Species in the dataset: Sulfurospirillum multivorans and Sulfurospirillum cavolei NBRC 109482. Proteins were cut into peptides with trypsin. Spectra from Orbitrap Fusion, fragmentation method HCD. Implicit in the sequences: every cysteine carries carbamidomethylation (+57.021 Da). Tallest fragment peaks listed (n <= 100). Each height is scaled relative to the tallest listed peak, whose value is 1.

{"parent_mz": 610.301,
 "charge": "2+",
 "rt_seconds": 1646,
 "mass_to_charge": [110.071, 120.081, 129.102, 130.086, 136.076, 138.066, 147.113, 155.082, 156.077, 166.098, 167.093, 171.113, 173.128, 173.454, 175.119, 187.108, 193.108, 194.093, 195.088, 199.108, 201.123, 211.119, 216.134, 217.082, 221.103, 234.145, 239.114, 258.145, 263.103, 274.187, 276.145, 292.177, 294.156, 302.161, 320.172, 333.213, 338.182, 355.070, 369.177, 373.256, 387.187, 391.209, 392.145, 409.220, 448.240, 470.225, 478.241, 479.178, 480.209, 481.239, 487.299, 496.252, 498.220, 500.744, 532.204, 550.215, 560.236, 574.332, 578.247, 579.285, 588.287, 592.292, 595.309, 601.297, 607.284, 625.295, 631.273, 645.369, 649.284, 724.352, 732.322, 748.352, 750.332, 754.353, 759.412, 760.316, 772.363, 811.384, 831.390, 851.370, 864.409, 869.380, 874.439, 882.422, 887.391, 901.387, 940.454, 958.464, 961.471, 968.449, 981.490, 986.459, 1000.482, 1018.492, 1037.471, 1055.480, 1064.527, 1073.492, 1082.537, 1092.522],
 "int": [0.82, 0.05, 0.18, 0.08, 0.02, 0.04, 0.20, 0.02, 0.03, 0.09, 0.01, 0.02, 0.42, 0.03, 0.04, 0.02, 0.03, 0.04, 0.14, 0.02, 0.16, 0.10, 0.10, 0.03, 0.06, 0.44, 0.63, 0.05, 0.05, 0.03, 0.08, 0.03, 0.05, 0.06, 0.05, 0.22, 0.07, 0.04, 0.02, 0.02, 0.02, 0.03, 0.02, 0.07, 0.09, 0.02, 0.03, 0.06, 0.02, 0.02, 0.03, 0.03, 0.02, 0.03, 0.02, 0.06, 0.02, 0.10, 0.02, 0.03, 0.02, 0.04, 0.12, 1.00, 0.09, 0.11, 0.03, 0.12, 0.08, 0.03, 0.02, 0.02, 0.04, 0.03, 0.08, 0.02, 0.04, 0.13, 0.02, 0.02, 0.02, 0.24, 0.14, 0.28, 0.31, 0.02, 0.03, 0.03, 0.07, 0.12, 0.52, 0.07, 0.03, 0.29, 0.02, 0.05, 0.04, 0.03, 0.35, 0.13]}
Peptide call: HTVASEFDVSK - 99%
Chemical formula: C53H82N14O19 | Calculated mass: 1218.5881 Da | Intensity explained: 76% | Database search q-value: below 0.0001 | Species: Sulfurospirillum multivorans | Order not shown by the fragments: none
Assigned peaks: immonium H at 110.071; immonium F at 120.081; y1-H2O at 129.102; y1-NH3 at 130.086; y1 at 147.113; internal VA at 171.113; internal TV-CO at 173.128; internal VS at 187.108; internal TV at 201.123; a2 at 211.119; y2-H2O at 216.134; internal SE at 217.082; b2-H2O at 221.103; y2 at 234.145; b2 at 239.114; internal VAS at 258.145; internal FD at 263.103; b3-H2O at 320.172; y3 at 333.213; b3 at 338.182; internal VASE at 387.187; b4-H2O at 391.209; internal EFD at 392.145; b4 at 409.220; y4 at 448.240; b5-H2O at 478.241; internal SEFD at 479.178; b5 at 496.252; y5 at 595.309; parent-H2O 2+ at 601.297; b6-H2O at 607.284; b6 at 625.295; y6 at 724.352; b7-H2O at 754.353; b7 at 772.363; y7 at 811.384; y8-H2O at 864.409; b8-H2O at 869.380; y8 at 882.422; b8 at 887.391; a9 at 958.464; b9-H2O at 968.449; y9 at 981.490; b9 at 986.459; b10-H2O at 1055.480; y10-H2O at 1064.527; b10 at 1073.492; y10 at 1082.537